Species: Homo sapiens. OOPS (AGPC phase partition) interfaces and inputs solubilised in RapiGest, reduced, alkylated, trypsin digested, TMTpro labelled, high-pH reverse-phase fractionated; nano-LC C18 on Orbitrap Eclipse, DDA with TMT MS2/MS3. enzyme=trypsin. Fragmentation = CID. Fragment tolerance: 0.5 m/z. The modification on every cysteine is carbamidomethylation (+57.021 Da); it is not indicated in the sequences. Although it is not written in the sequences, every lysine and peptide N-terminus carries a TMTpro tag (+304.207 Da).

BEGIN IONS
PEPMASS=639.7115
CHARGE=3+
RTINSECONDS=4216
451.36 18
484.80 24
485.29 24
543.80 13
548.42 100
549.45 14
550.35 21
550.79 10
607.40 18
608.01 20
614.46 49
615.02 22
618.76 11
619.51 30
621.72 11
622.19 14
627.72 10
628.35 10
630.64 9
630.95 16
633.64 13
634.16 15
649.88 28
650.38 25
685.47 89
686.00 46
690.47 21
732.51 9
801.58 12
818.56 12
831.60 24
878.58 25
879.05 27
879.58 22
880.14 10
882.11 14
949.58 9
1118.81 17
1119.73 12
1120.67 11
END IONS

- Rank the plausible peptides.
  AVSGIVHMQAAPK
How sure: very strong, 99%

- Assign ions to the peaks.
  y2 at 548.42, b11 2+ at 685.47, b9 2+ at 614.46, y3 at 619.51, b10 2+ or y9 2+ at 649.88, b7 2+ at 484.80, b6 at 831.60, b8 2+ at 550.35, y4 at 690.47, y1 at 451.36, y2 M+1 at 549.45, y7 2+ at 543.80, y5 at 818.56, y5-NH3 at 801.58, b5 at 732.51, y6 at 949.58

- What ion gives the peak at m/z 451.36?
  m/z 451.36 = y1; the last residue (K), charge 1+.

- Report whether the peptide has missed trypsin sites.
  It has none.

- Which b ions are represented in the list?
  b5, b6, b7, b8, b9 and b11.

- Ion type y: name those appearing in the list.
  y1, y2, y3, y4, y5, y6 and y7.